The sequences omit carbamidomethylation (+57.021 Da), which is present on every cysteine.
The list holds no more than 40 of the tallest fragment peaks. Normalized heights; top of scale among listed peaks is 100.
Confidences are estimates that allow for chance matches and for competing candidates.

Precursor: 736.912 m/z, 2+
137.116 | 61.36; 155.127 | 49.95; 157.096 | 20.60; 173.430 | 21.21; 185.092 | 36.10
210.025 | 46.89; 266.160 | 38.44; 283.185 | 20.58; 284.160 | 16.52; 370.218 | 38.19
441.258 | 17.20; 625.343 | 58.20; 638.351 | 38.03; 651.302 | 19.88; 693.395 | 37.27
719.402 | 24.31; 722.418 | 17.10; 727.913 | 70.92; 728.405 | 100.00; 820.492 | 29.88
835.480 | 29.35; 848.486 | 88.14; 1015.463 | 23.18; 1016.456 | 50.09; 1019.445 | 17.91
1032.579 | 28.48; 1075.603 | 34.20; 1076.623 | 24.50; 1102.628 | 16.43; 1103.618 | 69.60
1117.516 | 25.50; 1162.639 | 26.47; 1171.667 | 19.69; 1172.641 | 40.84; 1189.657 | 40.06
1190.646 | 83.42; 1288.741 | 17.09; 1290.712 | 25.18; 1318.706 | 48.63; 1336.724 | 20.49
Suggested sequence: SPVSTR[Label:13C(6)15N(4)]PLPSASQK[Label:13C(6)15N(2)], 99%
Mods: a heavy SILAC label on R6 and a heavy SILAC label on K14
Theoretical neutral mass: 1471.8114 Da
Share of listed intensity explained: 76%
Cleavages seen: 10 of 13
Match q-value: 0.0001
Source protein: Protein LSM14 homolog A (LSM14A, Q8ND56)
Species: Homo sapiens
Measured neutral mass: 1471.809 Da
Order not shown by the fragments: T5-R6, P7-L8, P9-S10
Peaks accounted for: 137.116 y1-H2O, 155.127 y1, 157.096 a2, 185.092 b2, 266.160 y2-NH3, 283.185 y2, 284.160 b3, 370.218 y3, 441.258 y4, 625.343 y6, 638.351 b6, 693.395 y13++, 727.913 p-H2O++, 728.405 p-NH3++, 820.492 a8, 835.480 y8, 848.486 b8, 1032.579 b10, 1102.628 y10, 1103.618 b11, 1171.667 y11-H2O, 1172.641 b12-H2O, 1189.657 y11, 1190.646 b12, 1288.741 y12, 1290.712 a13, 1318.706 b13

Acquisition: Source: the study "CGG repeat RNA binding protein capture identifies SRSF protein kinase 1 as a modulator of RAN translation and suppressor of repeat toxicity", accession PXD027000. Source species: Homo sapiens. Experimental condition: strain: HEK293T; material: cells; extract: FLAG pull-down of PP7-tagged RNA. Cleavage enzyme: trypsin. Instrument and fragmentation method: Orbitrap Fusion, HCD.